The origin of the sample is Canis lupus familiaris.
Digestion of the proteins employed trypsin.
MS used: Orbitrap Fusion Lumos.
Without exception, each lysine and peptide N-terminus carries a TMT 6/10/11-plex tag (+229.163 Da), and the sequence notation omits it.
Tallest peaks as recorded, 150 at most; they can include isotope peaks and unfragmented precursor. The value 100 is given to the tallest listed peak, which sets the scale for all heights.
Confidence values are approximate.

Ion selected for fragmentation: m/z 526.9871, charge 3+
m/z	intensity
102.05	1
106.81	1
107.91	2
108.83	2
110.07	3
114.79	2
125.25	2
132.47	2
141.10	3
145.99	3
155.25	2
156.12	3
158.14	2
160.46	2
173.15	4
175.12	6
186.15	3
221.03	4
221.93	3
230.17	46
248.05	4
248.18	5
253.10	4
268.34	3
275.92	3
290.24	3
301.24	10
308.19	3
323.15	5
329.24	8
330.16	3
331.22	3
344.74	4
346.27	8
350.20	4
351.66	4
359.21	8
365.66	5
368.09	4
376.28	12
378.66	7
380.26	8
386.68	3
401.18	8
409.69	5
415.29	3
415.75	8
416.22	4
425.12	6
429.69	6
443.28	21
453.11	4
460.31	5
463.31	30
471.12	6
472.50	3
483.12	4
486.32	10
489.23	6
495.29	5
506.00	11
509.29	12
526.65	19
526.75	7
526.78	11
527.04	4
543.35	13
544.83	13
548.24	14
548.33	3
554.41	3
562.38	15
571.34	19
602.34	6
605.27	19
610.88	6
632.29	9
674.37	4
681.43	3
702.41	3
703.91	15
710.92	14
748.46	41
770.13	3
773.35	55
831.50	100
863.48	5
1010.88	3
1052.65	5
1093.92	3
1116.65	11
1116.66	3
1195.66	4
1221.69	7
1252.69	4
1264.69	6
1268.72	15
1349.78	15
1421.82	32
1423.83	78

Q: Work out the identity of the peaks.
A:
| m/z | ion |
|---|---|
| 102.05 | Imm-E |
| 230.17 | intact tag |
| 331.22 | a1 |
| 359.21 | b1 |
| 376.28 | y1 |
| 463.31 | y2 |
| 509.29 | b4^2 |
| 562.38 | y3 |
| 610.88 | y6^2 |
| 748.46 | y4 |
| 831.50 | b3 |
| 863.48 | y5 |
| 1116.65 | b5 |

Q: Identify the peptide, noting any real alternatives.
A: {"EKDWVSK": 0.99}

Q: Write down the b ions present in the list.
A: b1, b3, b4 and b5.

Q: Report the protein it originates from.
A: Protein PAT1 homolog 1 (PATL1, A0A8P0SCX3), residues 410 to 416 (not unique: other genes encoding it, 3).